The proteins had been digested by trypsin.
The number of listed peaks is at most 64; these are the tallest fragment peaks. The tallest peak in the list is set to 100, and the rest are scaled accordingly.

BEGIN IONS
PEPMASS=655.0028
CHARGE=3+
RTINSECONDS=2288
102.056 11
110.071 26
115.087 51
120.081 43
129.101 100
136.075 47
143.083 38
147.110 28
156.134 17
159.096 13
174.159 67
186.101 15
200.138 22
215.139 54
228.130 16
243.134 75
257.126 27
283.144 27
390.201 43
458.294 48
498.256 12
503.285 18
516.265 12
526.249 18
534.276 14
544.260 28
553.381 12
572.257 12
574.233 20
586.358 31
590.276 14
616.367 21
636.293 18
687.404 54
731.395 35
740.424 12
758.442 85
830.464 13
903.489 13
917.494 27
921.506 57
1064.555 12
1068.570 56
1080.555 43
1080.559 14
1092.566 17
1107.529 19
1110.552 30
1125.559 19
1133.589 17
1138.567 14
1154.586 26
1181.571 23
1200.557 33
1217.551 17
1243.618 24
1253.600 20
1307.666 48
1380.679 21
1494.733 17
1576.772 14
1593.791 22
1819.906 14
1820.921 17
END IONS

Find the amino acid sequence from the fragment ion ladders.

Charge 3+ and m/z 655.0028 put the neutral mass of the precursor at 1961.987 Da.

y ladder from the C-terminus, baseline water + proton = 19.018:
y1 147.110: +128.092 = K
y3 390.201: +243.091 = a mass that would fit D + Q, or E + N, or G + W
y4 503.285: +113.084 = L/I
y5 616.367: +113.082 = L/I
y6 731.395: +115.028 = D
y7 830.464: +99.069 = V
y8 917.494: +87.030 = S
y9 1080.555: +163.061 = Y
y10 1243.618: +163.063 = Y
y11 1380.679: +137.061 = H
y12 1494.733: +114.054 = N
y13 1593.791: +99.058 = V
y15 1820.921: +227.130 = a mass that would fit A + R, or L/I + N, or Q + V
End of the y ladder to MH+: 142.07 = tentatively A + A

b ions, from the N-terminus, starting at a proton (1.007):
b2 143.083: +142.076 = tentatively A + A
b3 257.126: +114.043 = N

Between the cleavages of b 257.126 and y 1593.791, by the precursor mass: 113.08 = L/I

From these steps alone: [gap 142.076]NLVNHYYSVDLL[gap 243.091]K. Leu and Ile weigh the same, so both are written L.

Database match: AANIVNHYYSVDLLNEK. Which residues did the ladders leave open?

142.076 Da is AA, whose residues add up to 142.074.
243.091 Da is NE, whose residues add up to 243.086.
Total: 1961.985 Da calculated, 1961.987 Da from the precursor.

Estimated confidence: very high, 99%
Fragment annotation: 147.110 -> y1; 390.201 -> y3; 503.285 -> y4; 616.367 -> y5; 731.395 -> y6; 830.464 -> y7; 917.494 -> y8; 1080.555 -> y9; 1243.618 -> y10; 1380.679 -> y11; 1494.733 -> y12; 1593.791 -> y13; 1820.921 -> y15; 143.083 -> b2; 257.126 -> b3; 129.101 -> y1-H2O; 1576.772 -> y13-NH3; 115.087 -> a2; 102.056 -> immonium E; 110.071 -> immonium H; 136.075 -> immonium Y